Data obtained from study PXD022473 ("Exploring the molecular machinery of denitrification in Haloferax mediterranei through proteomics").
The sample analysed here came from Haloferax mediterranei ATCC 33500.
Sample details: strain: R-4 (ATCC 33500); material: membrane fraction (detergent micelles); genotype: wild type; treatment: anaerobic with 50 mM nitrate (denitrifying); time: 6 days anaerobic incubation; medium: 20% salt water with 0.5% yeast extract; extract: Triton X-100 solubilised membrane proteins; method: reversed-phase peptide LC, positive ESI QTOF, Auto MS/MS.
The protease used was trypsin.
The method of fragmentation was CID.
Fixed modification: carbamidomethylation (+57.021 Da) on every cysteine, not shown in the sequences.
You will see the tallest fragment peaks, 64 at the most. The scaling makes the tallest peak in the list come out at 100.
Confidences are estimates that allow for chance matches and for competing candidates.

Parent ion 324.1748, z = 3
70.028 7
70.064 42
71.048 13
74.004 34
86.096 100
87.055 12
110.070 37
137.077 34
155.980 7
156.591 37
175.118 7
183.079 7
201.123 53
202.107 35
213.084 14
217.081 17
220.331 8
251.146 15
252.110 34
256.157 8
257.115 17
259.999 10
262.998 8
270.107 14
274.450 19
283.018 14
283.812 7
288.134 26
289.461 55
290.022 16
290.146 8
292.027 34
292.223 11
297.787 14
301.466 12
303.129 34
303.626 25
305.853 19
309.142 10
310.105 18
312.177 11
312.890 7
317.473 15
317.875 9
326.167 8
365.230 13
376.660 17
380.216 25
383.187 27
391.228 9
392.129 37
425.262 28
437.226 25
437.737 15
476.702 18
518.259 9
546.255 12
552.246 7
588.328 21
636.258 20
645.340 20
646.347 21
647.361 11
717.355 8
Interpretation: PDIGYLHR, 50% / PDIGYIHR, 50%
Leucine and isoleucine cannot be told apart here.
Neutral mass: 969.503 Da
Explained peaks (top candidate): 175.118 y1 | 312.177 y2 | 156.591 y2²⁺ | 425.262 y3 | 588.328 y4 | 645.340 y5 | 437.226 y7²⁺ | 213.084 b2 | 326.167 b3 | 383.187 b4 | 546.255 b5 | 518.259 a5 | 70.064 imm. P | 86.096 imm. L/I | 110.070 imm. H